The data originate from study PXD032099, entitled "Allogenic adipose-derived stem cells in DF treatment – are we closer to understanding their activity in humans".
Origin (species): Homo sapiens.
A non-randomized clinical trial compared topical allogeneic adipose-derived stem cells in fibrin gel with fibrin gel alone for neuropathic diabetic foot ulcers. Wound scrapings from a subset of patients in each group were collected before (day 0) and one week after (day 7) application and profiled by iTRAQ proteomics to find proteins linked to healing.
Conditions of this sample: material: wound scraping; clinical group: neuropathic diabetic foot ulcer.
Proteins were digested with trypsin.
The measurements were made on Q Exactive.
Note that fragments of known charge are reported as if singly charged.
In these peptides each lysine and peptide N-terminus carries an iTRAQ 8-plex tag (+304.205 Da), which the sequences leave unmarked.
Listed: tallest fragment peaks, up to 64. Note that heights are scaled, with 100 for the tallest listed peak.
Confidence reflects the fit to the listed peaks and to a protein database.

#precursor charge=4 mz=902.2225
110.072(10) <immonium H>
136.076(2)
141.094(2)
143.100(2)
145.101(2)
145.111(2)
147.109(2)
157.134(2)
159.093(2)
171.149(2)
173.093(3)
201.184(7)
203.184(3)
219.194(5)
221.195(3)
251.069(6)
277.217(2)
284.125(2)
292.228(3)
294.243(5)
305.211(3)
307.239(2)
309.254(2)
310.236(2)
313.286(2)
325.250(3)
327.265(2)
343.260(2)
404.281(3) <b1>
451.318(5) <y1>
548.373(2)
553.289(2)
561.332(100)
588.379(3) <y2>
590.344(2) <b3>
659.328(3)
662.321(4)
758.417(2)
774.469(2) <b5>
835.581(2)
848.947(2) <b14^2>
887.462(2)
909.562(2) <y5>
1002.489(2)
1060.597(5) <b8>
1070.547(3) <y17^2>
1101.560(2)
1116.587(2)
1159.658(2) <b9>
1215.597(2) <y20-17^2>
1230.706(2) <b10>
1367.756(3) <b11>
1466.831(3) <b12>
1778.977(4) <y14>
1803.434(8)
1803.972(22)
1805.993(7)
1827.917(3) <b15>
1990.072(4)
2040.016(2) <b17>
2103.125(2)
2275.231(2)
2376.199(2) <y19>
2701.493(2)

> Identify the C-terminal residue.
It is lysine (K).

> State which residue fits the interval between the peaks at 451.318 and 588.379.
The step is 137.061; histidine (H) has residue mass 137.059 and matches it.

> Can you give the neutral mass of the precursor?
3604.861 Da, i.e. (m/z − 1.00728) × 4.

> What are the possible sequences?
VADALTNAVAHVDDMPN(+0.98)ALSALSDLHAHK (90%)

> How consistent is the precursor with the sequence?
Using the theoretical m/z of 902.2265, one obtains an error of -4.4 ppm.

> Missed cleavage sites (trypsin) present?
No site was missed.

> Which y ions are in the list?
y1, y2, y5, y14, y17 and y19.